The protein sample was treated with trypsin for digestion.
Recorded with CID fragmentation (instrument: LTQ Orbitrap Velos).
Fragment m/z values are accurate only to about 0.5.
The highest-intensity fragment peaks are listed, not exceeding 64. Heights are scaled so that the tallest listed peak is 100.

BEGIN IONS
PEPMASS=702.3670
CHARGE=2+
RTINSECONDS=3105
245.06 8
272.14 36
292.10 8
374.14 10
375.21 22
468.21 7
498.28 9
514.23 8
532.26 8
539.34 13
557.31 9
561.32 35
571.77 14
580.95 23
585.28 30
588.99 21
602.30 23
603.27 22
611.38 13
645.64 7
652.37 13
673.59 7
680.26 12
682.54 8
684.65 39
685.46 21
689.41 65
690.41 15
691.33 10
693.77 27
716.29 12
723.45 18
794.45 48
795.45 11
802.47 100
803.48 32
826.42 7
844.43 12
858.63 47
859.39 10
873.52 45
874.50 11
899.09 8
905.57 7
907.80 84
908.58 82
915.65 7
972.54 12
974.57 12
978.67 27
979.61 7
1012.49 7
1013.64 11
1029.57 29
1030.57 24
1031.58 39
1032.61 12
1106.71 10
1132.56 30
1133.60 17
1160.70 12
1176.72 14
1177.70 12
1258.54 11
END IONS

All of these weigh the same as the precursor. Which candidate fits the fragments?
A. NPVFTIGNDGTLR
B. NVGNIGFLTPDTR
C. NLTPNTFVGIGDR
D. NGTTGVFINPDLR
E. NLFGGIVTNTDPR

Result: E, NLFGGIVTNTDPR.

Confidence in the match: 99%
Peak assignments: 272.14 y2, 375.21 b3, 585.28 b6-NH3 or y5-NH3, 588.99 y11++, 602.30 y5 or b6, 645.64 y12++, 802.47 y7 or b8, 915.65 y8, 972.54 y9, 1012.49 y10-NH3, 1029.57 y10, 1030.57 y10 isotope, 1132.56 b11, 1133.60 b11 isotope, 1176.72 y11, 1177.70 y11 isotope